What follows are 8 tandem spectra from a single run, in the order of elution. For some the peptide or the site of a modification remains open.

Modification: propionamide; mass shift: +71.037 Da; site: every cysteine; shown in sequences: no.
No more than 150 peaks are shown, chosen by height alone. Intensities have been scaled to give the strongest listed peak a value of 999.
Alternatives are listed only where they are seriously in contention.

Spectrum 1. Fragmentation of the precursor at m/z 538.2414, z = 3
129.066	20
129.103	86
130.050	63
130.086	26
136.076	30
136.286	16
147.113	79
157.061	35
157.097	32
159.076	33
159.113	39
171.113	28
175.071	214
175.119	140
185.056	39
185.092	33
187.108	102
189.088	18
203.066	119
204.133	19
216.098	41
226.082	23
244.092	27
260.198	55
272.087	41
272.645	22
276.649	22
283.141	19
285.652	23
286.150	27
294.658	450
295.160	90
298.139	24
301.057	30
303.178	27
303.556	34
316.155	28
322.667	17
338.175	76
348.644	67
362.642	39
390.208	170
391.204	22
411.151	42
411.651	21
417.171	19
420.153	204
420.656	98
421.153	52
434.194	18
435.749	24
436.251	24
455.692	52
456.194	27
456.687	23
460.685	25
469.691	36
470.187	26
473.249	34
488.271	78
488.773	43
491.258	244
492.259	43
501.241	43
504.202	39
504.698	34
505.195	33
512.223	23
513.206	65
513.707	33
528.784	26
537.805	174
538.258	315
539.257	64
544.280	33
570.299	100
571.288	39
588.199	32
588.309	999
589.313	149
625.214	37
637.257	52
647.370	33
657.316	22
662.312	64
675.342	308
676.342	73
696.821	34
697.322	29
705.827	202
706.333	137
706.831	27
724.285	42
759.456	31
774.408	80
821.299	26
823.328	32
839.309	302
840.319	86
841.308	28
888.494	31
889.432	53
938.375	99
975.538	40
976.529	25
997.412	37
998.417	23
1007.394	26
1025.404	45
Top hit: no reliable match

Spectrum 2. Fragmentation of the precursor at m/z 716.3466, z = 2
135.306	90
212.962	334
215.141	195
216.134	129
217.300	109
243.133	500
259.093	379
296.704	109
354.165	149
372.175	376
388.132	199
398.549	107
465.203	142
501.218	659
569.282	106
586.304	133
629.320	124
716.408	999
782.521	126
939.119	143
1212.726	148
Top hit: EELEKDTDEKPV - fair
Peak identities: 215.141 y2, 243.133 int EL, 259.093 b2, 354.165 b3-H2O, 372.175 b3, 501.218 b4, 569.282 y5-H2O, 629.320 b5

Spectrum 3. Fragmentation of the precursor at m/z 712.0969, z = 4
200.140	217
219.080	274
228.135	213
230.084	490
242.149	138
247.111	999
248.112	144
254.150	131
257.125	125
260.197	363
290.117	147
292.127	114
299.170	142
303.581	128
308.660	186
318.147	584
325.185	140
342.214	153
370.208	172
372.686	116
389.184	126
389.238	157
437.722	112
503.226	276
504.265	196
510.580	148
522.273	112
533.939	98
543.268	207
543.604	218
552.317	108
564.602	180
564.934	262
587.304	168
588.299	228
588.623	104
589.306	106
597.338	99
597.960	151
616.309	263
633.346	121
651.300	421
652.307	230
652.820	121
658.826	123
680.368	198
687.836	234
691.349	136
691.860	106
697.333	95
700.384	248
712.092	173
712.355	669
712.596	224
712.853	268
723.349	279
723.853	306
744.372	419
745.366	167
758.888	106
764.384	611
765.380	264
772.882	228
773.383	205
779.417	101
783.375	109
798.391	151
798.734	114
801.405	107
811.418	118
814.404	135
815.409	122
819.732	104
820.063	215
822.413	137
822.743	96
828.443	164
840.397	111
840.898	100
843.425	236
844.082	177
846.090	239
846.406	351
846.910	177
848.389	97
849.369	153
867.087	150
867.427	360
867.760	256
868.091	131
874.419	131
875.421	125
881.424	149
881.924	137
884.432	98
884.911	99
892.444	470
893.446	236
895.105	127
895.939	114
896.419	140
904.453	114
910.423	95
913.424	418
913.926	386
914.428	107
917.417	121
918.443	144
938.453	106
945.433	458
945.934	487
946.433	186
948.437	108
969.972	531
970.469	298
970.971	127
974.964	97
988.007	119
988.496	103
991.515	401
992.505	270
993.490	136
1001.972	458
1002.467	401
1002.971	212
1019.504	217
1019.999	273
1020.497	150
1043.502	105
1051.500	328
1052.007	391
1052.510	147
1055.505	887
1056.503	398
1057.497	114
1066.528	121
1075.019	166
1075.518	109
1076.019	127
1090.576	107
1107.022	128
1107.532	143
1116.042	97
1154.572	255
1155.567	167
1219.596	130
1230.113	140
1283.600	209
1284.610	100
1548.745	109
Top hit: VM(ox)AAGGLQVLGHMHQEVYQIM(diox)DEIK - speculative / VM(ox)AAGGLQVLGHM(diox)HQEVYQIMDEIK - speculative
These differ only in where the modification sits.
Peak identities, assuming the first: 228.135 int GGL, 247.111 b2, 248.112 b2 isotope, 254.150 b3-CH4SO, 257.125 int AAGG, 260.197 y2, 290.117 int M(ox)AA, 299.170 int GLQ, 318.147 b3, 325.185 b4-CH4SO, 389.184 b4, 389.238 y3, 503.226 b6, 504.265 y4, 616.309 b7, 680.368 b8-CH4SO, 712.092 p⁴⁺, 744.372 b8, 819.732 y21³⁺, 820.063 y21³⁺ isotope, 843.425 b9, 848.389 y13²⁺, 867.087 y23³⁺, 867.427 y23³⁺ isotope, 867.760 y23³⁺ 2nd isotope, 868.091 y23³⁺ 3rd isotope, 945.433 y15²⁺, 945.934 y15²⁺ isotope, 946.433 y15²⁺ 2nd isotope, 1001.972 y16²⁺, 1002.467 y16²⁺ isotope, 1002.971 y16²⁺ 2nd isotope, 1051.500 y17²⁺, 1052.007 y17²⁺ isotope, 1052.510 y17²⁺ 2nd isotope, 1107.022 y18-NH3²⁺, 1107.532 y18-NH3²⁺ isotope

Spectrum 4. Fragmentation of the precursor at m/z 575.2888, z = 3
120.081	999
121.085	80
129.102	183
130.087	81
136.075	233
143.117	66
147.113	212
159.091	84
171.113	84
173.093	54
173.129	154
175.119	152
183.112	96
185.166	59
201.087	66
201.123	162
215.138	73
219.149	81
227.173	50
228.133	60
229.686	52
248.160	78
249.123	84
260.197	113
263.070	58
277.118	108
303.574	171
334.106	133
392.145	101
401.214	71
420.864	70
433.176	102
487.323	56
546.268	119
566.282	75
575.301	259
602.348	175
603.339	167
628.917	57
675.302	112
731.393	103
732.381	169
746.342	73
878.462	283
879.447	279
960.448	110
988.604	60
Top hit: ADM(ox)VIEAVFEDLNLK as its M+1 isotope - tentative / ADM(ox)VIEAVFEDLN(deam)LK - speculative
A deamidated peptide is hard to tell from a heavier isotope of the unmodified one.
Peak identities, assuming the first: 120.081 immonium F, 121.085 immonium F isotope, 129.102 y1-H2O, 130.087 y1-NH3, 143.117 int AV-CO, 147.113 y1, 171.113 int AV, 173.093 int EA-CO, 201.087 int EA, 228.133 int LN, 249.123 int FE-CO, 260.197 y2, 263.070 int DM(ox), 277.118 int FE, 334.106 b3, 392.145 int FED, 433.176 b4, 487.323 y4, 602.348 y5, 675.302 b6, 731.393 y6, 746.342 b7, 878.462 y7

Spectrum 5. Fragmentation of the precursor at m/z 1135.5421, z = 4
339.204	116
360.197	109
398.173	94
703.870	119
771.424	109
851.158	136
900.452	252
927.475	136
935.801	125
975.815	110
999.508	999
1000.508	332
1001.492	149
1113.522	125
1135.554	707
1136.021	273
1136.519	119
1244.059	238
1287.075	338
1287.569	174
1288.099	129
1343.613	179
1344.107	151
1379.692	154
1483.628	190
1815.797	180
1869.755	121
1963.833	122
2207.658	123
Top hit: RELGSIDEVPQISLEDALSSQEVEVAFICSESSSHEDYIR as its M+1 isotope - tentative
Peak identities: 339.204 int PQI, 703.870 b13-H2O²⁺, 900.452 b8, 999.508 b9, 1000.508 b9 isotope, 1287.075 y22²⁺, 1287.569 y22²⁺ isotope, 1343.613 y23²⁺, 1344.107 y23²⁺ isotope, 1483.628 y12

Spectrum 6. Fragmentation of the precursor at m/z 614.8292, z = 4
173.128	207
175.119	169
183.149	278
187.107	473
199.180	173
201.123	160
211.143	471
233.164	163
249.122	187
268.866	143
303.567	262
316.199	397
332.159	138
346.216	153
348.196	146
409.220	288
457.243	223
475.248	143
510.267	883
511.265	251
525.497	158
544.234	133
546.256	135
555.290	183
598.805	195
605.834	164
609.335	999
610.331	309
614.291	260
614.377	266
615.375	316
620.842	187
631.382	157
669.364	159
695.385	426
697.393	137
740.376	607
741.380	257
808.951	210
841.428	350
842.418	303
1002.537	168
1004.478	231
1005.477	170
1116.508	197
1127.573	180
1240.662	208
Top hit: LLHAIM(ox)PSTFIPLYTMVTFSR as its M+2 isotope - good
Elemental formula: C115H180N26O29S2
Peak identities: 173.128 int VT-CO, 175.119 y1, 183.149 int IP-CO, 199.180 a2, 201.123 int VT, 211.143 int IP, 249.122 int TF, 348.196 b6²⁺, 409.220 y3, 510.267 y4, 511.265 y4 isotope, 555.290 b10-H2O²⁺, 598.805 y10-H2O²⁺, 609.335 y5, 620.842 b11²⁺, 669.364 b12²⁺, 695.385 b6, 740.376 y6, 741.380 y6 isotope, 841.428 y7, 1004.478 y8, 1005.477 y8 isotope, 1127.573 b10, 1240.662 b11

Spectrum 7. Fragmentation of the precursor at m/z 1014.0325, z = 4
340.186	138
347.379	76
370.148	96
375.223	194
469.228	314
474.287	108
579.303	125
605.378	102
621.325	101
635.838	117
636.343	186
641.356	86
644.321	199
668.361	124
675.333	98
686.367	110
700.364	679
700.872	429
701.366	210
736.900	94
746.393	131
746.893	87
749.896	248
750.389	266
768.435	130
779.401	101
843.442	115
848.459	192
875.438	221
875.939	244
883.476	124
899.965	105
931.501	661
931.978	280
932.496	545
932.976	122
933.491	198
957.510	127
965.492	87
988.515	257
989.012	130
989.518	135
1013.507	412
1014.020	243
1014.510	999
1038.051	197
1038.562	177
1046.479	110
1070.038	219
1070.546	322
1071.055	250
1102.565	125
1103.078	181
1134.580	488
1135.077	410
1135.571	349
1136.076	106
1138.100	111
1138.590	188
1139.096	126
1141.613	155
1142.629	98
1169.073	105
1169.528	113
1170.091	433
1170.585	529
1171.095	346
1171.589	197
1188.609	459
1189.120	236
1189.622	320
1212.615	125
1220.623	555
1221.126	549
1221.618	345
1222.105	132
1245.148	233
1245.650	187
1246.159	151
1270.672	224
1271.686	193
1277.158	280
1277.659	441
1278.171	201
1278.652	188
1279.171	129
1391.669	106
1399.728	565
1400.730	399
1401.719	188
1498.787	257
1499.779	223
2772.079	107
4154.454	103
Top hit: IAGILHYYPLEEVLTAEYLLEEFRPDLIEM(ox)VLDK as its M+2 isotope - firm
Elemental formula: C189H292N40O56S
Peak identities: 340.186 int PLE, 375.223 y3, 469.228 int PLEE, 474.287 y4, 605.378 b6, 621.325 y5, 635.838 b11²⁺, 636.343 b11²⁺ isotope, 686.367 y6-CH4SO, 700.364 b12²⁺, 700.872 b12²⁺ isotope, 746.393 y12²⁺, 746.893 y12²⁺ isotope, 749.896 b13²⁺, 768.435 b7, 843.442 y14-CH4SO²⁺, 875.438 y14²⁺, 875.939 y14²⁺ isotope, 883.476 b16-H2O²⁺, 931.501 b8, 931.978 y15²⁺, 932.496 b8 isotope, 988.515 y16²⁺, 989.012 y16²⁺ isotope, 989.518 y16²⁺ 2nd isotope, 1038.051 y17-CH4SO²⁺, 1038.562 y17-CH4SO²⁺ isotope, 1070.038 y17²⁺, 1070.546 y17²⁺ isotope, 1071.055 y17²⁺ 2nd isotope, 1134.580 y18²⁺, 1135.077 y18²⁺ isotope, 1135.571 y18²⁺ 2nd isotope, 1136.076 y18²⁺ 3rd isotope, 1170.091 y19²⁺, 1170.585 y19²⁺ isotope, 1171.095 y19²⁺ 2nd isotope, 1171.589 y19²⁺ 3rd isotope, 1188.609 y10, 1189.622 y10 isotope, 1220.623 y20²⁺, 1221.126 y20²⁺ isotope, 1221.618 y20²⁺ 2nd isotope, 1270.672 b11, 1271.686 b11 isotope, 1277.158 y21²⁺, 1277.659 y21²⁺ isotope, 1278.171 y21²⁺ 2nd isotope, 1399.728 b12, 1400.730 b12 isotope, 1498.787 b13, 1499.779 b13 isotope

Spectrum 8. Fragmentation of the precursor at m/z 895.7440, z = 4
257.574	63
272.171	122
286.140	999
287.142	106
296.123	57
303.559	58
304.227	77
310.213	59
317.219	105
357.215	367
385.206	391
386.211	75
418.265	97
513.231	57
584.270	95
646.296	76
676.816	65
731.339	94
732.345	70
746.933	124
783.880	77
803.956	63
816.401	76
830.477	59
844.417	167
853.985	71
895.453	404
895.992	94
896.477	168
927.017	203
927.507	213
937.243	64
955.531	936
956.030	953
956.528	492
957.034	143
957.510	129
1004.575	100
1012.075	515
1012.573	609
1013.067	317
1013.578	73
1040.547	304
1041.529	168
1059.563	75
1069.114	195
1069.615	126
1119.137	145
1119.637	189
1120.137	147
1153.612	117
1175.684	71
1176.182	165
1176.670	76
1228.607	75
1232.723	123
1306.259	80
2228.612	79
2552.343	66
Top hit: DLGVPDTQAAFLLTILGFVDIFARPTAGFITGLK as its M+2 isotope - fair / DLGVPDTQ(deam)AAFLLTILGFVDIFARPTAGFITGLK as its M+1 isotope - speculative
A deamidated peptide is hard to tell from a heavier isotope of the unmodified one.
Peak identities, assuming the first: 286.140 b3, 287.142 b3 isotope, 317.219 y3, 357.215 a4, 385.206 b4, 386.211 b4 isotope, 418.265 y4, 513.231 int PDTQA, 584.270 int PDTQAA, 803.956 y15²⁺, 927.017 y17²⁺, 955.531 y18²⁺, 956.030 y18²⁺ isotope, 956.528 y18²⁺ 2nd isotope, 957.034 y18²⁺ 3rd isotope, 1004.575 y10, 1012.075 y19²⁺, 1012.573 y19²⁺ isotope, 1013.067 y19²⁺ 2nd isotope, 1119.137 y21²⁺, 1119.637 y21²⁺ isotope, 1120.137 y21²⁺ 2nd isotope, 1175.684 y22²⁺, 1176.182 y22²⁺ isotope, 1228.607 b12

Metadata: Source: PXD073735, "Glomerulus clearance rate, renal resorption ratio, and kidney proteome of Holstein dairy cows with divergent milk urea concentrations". Sample organism: Bos taurus. Sample details: strain: German Holstein; material: kidney cortex and medulla; medium: total mixed ration, 15% crude protein. The protease used was trypsin. Instrument | Q Exactive HF.